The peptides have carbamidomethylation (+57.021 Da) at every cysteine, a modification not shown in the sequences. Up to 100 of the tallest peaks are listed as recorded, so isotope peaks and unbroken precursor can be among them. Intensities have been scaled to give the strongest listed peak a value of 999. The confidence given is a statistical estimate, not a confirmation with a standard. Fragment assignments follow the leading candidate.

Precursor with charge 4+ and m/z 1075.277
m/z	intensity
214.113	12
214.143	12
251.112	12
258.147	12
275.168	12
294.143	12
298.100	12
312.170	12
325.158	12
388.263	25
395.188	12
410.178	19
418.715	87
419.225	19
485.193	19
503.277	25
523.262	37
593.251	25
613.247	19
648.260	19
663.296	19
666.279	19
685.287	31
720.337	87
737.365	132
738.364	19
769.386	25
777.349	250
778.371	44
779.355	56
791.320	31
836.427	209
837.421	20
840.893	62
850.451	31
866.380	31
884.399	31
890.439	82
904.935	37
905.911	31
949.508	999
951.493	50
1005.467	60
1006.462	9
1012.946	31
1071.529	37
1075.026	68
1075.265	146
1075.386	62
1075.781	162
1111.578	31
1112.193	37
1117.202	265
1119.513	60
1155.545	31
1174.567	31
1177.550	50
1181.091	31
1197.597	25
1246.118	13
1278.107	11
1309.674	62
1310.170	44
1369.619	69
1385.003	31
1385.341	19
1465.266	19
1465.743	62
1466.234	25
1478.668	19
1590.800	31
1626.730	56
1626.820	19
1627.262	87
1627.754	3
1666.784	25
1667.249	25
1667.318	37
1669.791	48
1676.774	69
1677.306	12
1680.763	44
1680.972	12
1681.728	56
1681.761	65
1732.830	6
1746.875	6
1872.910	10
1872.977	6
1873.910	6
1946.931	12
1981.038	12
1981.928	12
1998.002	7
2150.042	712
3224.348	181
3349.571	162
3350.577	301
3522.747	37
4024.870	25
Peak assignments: 275.168 is y2 | 388.263 is y3 | 503.277 is y4 | 720.337 is y6 | 777.349 is y7 | 890.439 is y8 | 1005.467 is y9 | 1119.513 is y10 | 1369.619 is y12 | 1680.763 is y15 | 840.893 is y15^2+ | 904.935 is y16^2+ | 1012.946 is y18^2+ | 3349.571 is y31 | 1117.202 is y31^3+ | 410.178 is b4 | 523.262 is b5 | 737.365 is b7 | 836.427 is b8 | 418.715 is b8^2+ | 949.508 is b9 | 1181.091 is b23^2+ | 1309.674 is b25^2+ | 1465.266 is b28^2+ | 1174.567 is b33^3+ | 258.147 is y2-NH3 | 1666.784 is y31-NH3^2+ | 1946.931 is b37-H2O^2+ | 738.364 is b7 isotope | 1006.462 is y9 isotope | 1310.170 is b25^2+ isotope | 1681.761 is y15 isotope | 3350.577 is y31 isotope
Likeliest peptide: HSNALVDVLPPEADSSISLLSQSEKPDVSYNDIGGCDIQK
Certainty: very likely
PTMs: only the fixed ones
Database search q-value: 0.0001
Measured neutral mass: 4297.079 Da

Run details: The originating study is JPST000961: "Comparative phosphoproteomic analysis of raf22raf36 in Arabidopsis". Organism: Arabidopsis thaliana. The digesting enzyme was trypsin. These spectra were measured on TripleTOF 5600.